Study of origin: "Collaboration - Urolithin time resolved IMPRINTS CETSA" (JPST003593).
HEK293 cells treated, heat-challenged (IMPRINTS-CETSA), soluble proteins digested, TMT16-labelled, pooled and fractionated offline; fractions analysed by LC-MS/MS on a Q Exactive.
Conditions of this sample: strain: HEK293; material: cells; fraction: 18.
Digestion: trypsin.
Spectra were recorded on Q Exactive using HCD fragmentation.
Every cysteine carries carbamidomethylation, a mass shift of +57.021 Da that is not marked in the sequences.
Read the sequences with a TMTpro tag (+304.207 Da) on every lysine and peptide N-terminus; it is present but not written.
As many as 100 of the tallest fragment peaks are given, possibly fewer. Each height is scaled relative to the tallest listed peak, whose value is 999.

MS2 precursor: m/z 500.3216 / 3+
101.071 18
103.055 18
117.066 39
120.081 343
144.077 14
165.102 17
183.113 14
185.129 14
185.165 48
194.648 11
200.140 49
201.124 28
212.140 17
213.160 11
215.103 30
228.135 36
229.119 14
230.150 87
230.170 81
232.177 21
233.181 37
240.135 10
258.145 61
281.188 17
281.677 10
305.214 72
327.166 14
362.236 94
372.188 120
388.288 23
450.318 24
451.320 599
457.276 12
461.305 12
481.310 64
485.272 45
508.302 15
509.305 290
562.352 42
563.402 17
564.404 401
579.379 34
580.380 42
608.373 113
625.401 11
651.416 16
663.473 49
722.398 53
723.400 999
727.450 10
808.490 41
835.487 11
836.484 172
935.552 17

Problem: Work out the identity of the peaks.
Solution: 451.320: y1 | 564.404: y2 | 663.473: y3 | 362.236: b1 | 509.305: b2 | 608.373: b3 | 723.400: b4 | 836.484: b5 | 935.552: b6 | 481.310: a2 | 580.380: a3 | 808.490: a5 | 185.165: internal-LV-CO | 201.124: internal-DL-CO | 213.160: internal-LV | 215.103: internal-VD | 229.119: internal-DL | 120.081: F immonium | 305.214: whole tag

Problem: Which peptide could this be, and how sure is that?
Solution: GFVDLVIK
How sure: secure

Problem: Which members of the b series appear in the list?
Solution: b1, b2, b3, b4, b5 and b6.

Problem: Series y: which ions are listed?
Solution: y1, y2 and y3.

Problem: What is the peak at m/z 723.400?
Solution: The identity of the m/z 723.400 peak is b4: the first 4 residues (GFVD), charge 1+.

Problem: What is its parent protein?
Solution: NADH-cytochrome b5 reductase 3 (CYB5R3, P00387), residues 104 to 111.